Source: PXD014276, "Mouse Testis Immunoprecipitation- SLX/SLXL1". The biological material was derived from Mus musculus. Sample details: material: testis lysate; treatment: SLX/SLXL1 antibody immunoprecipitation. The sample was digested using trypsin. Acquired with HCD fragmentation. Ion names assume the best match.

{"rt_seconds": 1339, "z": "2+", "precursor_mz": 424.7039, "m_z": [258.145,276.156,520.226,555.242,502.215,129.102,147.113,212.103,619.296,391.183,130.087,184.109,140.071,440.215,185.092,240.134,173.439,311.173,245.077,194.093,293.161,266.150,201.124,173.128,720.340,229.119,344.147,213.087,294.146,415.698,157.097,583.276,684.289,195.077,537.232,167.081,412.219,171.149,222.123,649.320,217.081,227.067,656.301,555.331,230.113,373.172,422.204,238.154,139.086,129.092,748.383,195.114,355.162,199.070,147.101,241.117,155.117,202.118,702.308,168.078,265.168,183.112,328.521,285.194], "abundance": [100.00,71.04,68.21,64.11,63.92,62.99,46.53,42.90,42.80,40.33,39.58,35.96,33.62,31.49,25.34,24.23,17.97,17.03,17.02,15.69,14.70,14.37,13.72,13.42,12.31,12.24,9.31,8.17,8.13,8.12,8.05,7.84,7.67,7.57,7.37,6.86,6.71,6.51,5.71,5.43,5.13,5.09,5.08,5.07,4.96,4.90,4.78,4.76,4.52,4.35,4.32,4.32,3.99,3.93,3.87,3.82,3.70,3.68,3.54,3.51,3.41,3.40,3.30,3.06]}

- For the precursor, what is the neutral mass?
  Evaluating 2 × (m/z − 1.00728) gives 847.393 Da.

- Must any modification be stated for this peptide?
  Nope.

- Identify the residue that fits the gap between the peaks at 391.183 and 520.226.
  Gap 129.043: glutamate (E), residue mass 129.043.

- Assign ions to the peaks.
  y2-H2O 258.145 | y2 276.156 | y4 520.226 | b5-H2O 555.242 | y4-H2O 502.215 | y1-H2O 129.102 | y1 147.113 | b2-H2O 212.103 | y5 619.296 | y3 391.183 | y1-NH3 130.087 | b4-H2O 440.215 | b3-H2O 311.173 | int(ED) 245.077 | int(TV) 201.124 | int(TV-CO) 173.128 | y6 720.340 | int(VE) 229.119 | int(VED) 344.147 | b2-NH3 213.087 | precursor-H2O++ 415.698 | b6-H2O 684.289 | int(ED-CO) 217.081 | int(ED-H2O) 227.067 | b2 230.113 | y3-H2O 373.172 | a2 202.118 | int(TV-H2O) 183.112

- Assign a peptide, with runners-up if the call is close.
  {"QTVEDEK": "very strong, 99%"}